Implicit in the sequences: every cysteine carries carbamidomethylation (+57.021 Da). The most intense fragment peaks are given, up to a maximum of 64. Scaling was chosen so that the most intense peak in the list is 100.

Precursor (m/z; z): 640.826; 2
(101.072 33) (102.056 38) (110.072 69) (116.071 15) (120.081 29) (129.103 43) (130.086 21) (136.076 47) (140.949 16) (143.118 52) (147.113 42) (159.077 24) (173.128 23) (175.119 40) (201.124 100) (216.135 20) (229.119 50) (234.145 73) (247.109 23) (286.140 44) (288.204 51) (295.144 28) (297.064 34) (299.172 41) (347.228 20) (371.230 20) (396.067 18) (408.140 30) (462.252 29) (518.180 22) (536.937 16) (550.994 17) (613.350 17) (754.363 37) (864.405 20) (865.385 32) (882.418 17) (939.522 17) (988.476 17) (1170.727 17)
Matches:
* VEGIQYEDISK (0.99)
Chemical formula: C56H89N13O21; Backbone bonds with an ion: 8 of 10; Protein: DNA/RNA-binding protein KIN17 (KIN, O60870); Protein positions: 381-391; Order not shown by the fragments: V1-E2, Y6-E7
Peak labels:
m/z 101.072: Q immonium
m/z 102.056: E immonium
m/z 129.103: y(1)-H2O
m/z 130.086: y(1)-NH3
m/z 136.076: Y immonium
m/z 147.113: y(1)
m/z 201.124: a(2)
m/z 216.135: y(2)-H2O
m/z 229.119: b(2)
m/z 234.145: y(2)
m/z 286.140: b(3)
m/z 299.172: internal-GIQ
m/z 347.228: y(3)
m/z 408.140: internal-YED
m/z 462.252: y(4)
m/z 754.363: y(6)
m/z 864.405: y(7)-H2O
m/z 865.385: y(7)-NH3
m/z 882.418: y(7)

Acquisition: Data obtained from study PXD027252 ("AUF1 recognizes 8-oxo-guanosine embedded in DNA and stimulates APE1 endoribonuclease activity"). The sample under study is from Homo sapiens. The sample: treatment: bait: dsDNA with 8-oxo-riboG. The peptides result from digestion with trypsin. Instrument = Q Exactive; fragmentation = HCD.